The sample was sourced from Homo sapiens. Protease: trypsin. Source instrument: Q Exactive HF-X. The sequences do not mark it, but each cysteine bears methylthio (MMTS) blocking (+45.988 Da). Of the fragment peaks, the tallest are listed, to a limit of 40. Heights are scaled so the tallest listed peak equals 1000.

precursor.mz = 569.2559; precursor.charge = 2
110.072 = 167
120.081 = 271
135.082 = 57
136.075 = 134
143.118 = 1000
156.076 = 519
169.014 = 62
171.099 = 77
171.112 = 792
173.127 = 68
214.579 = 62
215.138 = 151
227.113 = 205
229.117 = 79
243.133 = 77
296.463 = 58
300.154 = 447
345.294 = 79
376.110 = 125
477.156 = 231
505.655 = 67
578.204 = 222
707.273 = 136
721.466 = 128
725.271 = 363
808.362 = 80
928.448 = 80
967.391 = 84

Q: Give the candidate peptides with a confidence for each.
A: AVEIFTTCAH
Certainty: 99%

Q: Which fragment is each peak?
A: 110.072: imm. H, 120.081: imm. F, 143.118: a2, 156.076: y1, 171.112: b2, 215.138: internal EI-CO, 227.113: y2, 229.117: internal VE, 243.133: internal EI, 300.154: b3, 376.110: y3, 477.156: y4, 578.204: y5, 725.271: y6, 967.391: y8

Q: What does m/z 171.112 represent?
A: m/z 171.112 = b2; the first 2 residues (AV), charge 1+.